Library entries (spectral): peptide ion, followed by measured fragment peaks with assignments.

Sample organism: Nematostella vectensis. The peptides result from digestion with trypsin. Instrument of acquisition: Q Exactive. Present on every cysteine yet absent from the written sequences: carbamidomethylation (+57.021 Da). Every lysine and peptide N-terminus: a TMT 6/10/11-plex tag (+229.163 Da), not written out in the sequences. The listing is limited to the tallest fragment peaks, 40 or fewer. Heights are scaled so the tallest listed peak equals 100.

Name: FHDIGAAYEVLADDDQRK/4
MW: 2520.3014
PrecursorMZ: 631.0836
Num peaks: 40
110.071 7 H immonium
136.075 39 Y immonium
185.164 4
201.123 8 internal-DI-CO
207.112 8 internal-AY-CO
229.117 4 internal-DI
230.169 18 cleaved tag
235.107 6 internal-AY
265.117 8 internal-YE-CO
293.112 14 internal-YE
364.149 5 internal-AYE
376.274 9 y1
377.237 7 b1
392.180 4 internal-YEV
486.301 17 a2
514.295 29 b2
557.337 9
629.322 100 b3
660.432 53 y3
696.400 7
714.411 32 a4
742.406 18 b4
775.459 16 y4
781.417 4 b5-H2O
799.427 95 b5
842.469 13 a6
870.464 54 b6
890.486 20 y5
941.501 34 b7
1005.513 9 y6
1076.550 29 y7
1104.562 3 b8
1189.633 37 y8
1233.601 5 b9
1288.701 36 y9
1399.732 8 y10-H2O
1417.742 26 y10
1580.805 21 y11
1651.840 10 y12
1779.896 9 y14
Conf.: confident, 99%

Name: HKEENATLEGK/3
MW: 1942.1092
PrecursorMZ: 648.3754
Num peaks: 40
158.135 26
176.159 23
188.159 11
230.169 94 cleaved tag
276.167 7
339.232 7 a1
367.227 16 b1
376.274 11 y1
433.295 52 y2
562.337 44 y3
616.864 8
675.420 31 y4
724.483 13 b2
776.467 22 y5
825.531 9 a3
847.503 10 y6
853.526 19 b3
892.994 26
954.573 10 a4
961.546 9 y7
982.567 27 b4
1068.615 11 a5
1096.610 47 b5
1139.651 25 a6
1167.646 33 b6
1219.633 5 y9
1224.662 13
1240.698 11 a7
1250.684 22 b7-H2O
1268.694 28 b7
1353.776 6 a8
1381.776 13 b8
1510.818 16 b9
1576.886 13 y10
1610.832 5
1628.851 14
1713.944 14
1767.962 17
1785.981 100
1925.097 14
Conf.: confident, 99%

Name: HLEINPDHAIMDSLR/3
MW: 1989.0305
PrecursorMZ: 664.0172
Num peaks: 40
110.071 100 H immonium
175.118 31 y1
176.159 11
181.108 7 internal-HA-CO
209.103 16 internal-HA
213.086 10 internal-PD
230.169 38 cleaved tag
345.196 33
350.145 8 internal-PDH
367.228 30 b1
375.234 36 y3
376.274 22
388.238 90
414.217 17
480.194 65
581.359 12 a3
603.401 7
609.353 73 b3
621.300 21 y5
693.913 8
694.441 8 a4
722.437 24 b4
733.427 8
734.383 37 y6
805.420 43 y7
836.479 44 b5
847.520 84
942.479 42 y8
958.594 24
1048.559 26 b7
1057.505 7 y9
1071.677 9
1154.557 18 y10
1157.623 7 a8
1158.708 15
1185.616 16 b8
1256.653 9 b9
1326.807 7
1515.861 9
1832.072 12
Conf.: confident, 99%

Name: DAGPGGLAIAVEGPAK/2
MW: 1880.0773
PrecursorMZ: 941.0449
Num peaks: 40
110.071 14
120.081 12
136.075 11
140.047 36
168.065 9
175.118 14
176.159 19
188.159 11
230.169 100 cleaved tag
248.180 8
307.105 11
345.196 43 b1
376.275 57 y1
388.238 15 a2
416.233 27 b2
473.254 32 b3
544.364 24 y3
570.305 9 b4
601.385 64 y4
627.326 11 b5
684.349 21 b6
730.428 29 y5
769.437 14 a7
791.446 8
797.433 26 b7
829.495 15 y6
868.469 42 b8
900.533 22 y7
932.544 23
981.554 25 b9
1052.590 20 b10
1084.656 10 y9
1151.654 10 b11
1280.700 10 b12
1338.729 9
1409.834 9
1466.856 8
1537.889 11
1723.961 16
1724.964 38
Conf.: confident, 99%